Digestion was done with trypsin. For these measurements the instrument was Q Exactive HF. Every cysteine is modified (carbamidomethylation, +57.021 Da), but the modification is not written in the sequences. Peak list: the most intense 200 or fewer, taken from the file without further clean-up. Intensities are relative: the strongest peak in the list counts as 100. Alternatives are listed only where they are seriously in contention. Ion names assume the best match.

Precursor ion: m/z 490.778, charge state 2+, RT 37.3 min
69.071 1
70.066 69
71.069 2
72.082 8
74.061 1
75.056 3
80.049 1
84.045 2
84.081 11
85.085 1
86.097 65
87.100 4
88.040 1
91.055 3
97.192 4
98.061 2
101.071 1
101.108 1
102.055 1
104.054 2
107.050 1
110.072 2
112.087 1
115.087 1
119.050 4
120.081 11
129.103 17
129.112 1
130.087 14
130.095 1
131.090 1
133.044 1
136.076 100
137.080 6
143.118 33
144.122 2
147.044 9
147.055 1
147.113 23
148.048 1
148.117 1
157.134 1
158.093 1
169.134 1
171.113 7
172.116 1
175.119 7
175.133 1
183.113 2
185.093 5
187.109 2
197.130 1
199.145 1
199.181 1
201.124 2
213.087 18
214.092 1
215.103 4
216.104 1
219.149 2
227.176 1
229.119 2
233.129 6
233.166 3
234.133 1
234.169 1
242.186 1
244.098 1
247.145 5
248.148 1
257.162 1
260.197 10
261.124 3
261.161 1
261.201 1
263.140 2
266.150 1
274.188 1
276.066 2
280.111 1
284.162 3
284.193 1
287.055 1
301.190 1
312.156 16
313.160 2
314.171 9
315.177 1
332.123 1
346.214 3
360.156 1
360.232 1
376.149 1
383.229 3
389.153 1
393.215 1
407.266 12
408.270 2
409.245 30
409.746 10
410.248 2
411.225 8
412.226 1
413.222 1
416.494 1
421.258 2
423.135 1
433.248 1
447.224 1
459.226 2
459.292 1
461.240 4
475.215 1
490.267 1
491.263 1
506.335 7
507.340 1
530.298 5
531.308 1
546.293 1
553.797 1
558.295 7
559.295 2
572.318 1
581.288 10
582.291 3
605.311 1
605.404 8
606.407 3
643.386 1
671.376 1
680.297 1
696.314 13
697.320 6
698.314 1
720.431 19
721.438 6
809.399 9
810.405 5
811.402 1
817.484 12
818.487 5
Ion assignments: y1 147.113, y2 260.197, y3 407.266, y4 506.335, y5 605.404, y6 720.431, y7 817.484, y7++ 409.245, b2 261.124, b3 376.149, b4 475.215, y1-H2O 129.103, y1-NH3 130.087, y2-H2O 242.186, a2 233.129, a4 447.224, internal PD-CO 185.093, internal DV-CO 187.109, internal VV 199.145, internal PD 213.087, internal DV 215.103, internal VF-CO 219.149, internal FL-CO 233.166, internal VF 247.145, internal FL 261.161, internal PDV 312.156, internal DVV 314.171, internal VVF 346.214, internal VFL 360.232, internal PDVV 411.225, internal DVVF 461.240, internal PDVVF 558.295, internal PDVVFL 671.376, imm(P) 70.066, imm(V) 72.082, imm(K-NH3) 84.081, imm(L/I) 86.097, imm(D) 88.040, imm(K) 101.108, imm(F) 120.081, imm(Y) 136.076, imm(P) isotope 71.069, imm(K-NH3) isotope 85.085, imm(L/I) isotope 87.100, y1-NH3 isotope 131.090, imm(Y) isotope 137.080, y1 isotope 148.117, internal PD isotope 214.092, internal DV isotope 216.104, a2 isotope 234.133, internal FL-CO isotope 234.169, internal VF isotope 248.148, y2 isotope 261.201, internal PDV isotope 313.160, internal DVV isotope 315.177, y3 isotope 408.270, y7++ isotope 409.746, y7++ 2nd isotope 410.248, internal PDVV isotope 412.226, y4 isotope 507.340, internal PDVVF isotope 559.295, y5 isotope 606.407, y6 isotope 721.438, y7 isotope 818.487
Sequence: YPDVVFLK (confidence 0.99)
Bonds covered: 7 of 7
Precursor neutral mass: 979.541 Da
Stretches of unproven order: none
Probable second peptide in the scan: GIIDCFVR (2+), giving b2 171.113, y1 175.119, y2 274.188, y3 421.258, y4 581.288, y5 696.314, y6 809.399